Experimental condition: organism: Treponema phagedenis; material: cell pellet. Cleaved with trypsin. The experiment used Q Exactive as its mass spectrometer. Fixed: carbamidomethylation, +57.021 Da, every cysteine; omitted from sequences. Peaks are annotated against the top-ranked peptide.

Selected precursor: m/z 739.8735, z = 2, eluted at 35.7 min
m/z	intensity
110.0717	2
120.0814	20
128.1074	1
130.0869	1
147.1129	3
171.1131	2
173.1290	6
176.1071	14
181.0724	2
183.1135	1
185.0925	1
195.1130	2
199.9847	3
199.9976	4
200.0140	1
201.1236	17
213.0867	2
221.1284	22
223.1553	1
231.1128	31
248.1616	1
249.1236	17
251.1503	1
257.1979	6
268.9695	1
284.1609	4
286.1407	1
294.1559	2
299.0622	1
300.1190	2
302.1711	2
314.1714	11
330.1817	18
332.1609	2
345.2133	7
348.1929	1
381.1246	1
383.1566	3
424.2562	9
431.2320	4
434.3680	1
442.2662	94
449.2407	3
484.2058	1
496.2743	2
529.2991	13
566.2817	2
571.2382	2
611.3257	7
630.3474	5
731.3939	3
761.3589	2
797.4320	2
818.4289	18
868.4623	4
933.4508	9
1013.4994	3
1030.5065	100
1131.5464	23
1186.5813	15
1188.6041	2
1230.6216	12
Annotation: y1 +K at 147.11, y2 +T at 248.16, y3 +P at 345.21, y4 +P at 442.27, y5 +S at 529.30, y6 +T at 630.35, y7 +T at 731.39, y8 +S at 818.43, y9 +N[Deamidated] at 933.45, y10 +P at 1030.51, y11 +T at 1131.55, y11^2+ at 566.28, y12 +V at 1230.62, b2 +FT at 249.12, b3 +V at 348.19, b4 +T at 449.24, y1-17 at 130.09, y4-18 at 424.26, b2-18 at 231.11, b3-18 at 330.18, b4-18 at 431.23, a2 at 221.13, int. TV-28 at 173.13, int. TV-18 at 183.11, int. SP at 185.09, int. PP at 195.11, int. TV at 201.12, int. PN[Deamidated] at 213.09, int. TVT-18 at 284.16, int. TSP at 286.14, int. PN[Deamidated]S at 300.12, int. TVT at 302.17, immonium F at 120.08
Sequence: FTVTPN[Deamidated]STTSPPTK (99%)
PTMs: deamidation on N6
Elemental formula: C65H103N15O24
Monoisotopic mass: 1477.7300 Da
Precursor mass error: +1.6 ppm
Cleavages seen: 12 of 13
Stretches of unproven order: F1-T2